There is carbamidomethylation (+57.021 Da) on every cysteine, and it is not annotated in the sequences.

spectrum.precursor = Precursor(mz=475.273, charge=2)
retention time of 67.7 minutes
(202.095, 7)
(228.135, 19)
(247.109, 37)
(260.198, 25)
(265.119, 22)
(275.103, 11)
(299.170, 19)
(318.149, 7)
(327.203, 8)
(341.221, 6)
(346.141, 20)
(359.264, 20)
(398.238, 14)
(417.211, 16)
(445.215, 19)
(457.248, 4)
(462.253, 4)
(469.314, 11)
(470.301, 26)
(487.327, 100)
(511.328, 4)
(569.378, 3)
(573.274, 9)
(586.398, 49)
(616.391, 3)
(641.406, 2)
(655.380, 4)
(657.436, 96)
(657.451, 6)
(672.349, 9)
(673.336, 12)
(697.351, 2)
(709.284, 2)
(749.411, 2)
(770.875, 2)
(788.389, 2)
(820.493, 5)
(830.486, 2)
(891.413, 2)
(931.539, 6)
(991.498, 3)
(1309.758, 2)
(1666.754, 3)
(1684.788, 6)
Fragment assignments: VQ internal at 228.135, y(2) at 260.198, a(2) at 265.119, b(2)-H2O at 275.103, VQV internal at 327.203, QVL internal at 341.221, b(3)-H2O at 346.141, y(3) at 359.264, b(4)-H2O at 445.215, y(4)-H2O at 469.314, y(4)-NH3 at 470.301, y(4) at 487.327, y(5)-NH3 at 569.378, b(5)-H2O at 573.274, y(5) at 586.398, y(6) at 657.436, b(6)-H2O at 672.349, b(6)-NH3 at 673.336, y(7) at 820.493
Peptide: EYAVQVLK 0.99
PTMs: none; Elemental formula: C44H72N10O13; Observed mass: 948.531 Da

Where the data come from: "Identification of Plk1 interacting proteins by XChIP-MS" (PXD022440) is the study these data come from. The sample is from Xenopus laevis. The study asks which chromatin-bound and nuclear proteins interact with Polo-like kinase 1 during unperturbed DNA replication in Xenopus egg extracts. Sperm nuclei replicated in extract for 15 or 60 minutes were cross-linked, their chromatin was sheared, and it was immunoprecipitated with anti-Plk1 or pre-immune control serum before shotgun proteomics. Sample details: material: chromatin immunoprecipitate from sperm nuclei replicated in egg extract; extract: formaldehyde cross-linked chromatin immunoprecipitation, in-gel tryptic digest. The proteins had been digested by trypsin. The experiment used TripleTOF 4600 as its mass spectrometer.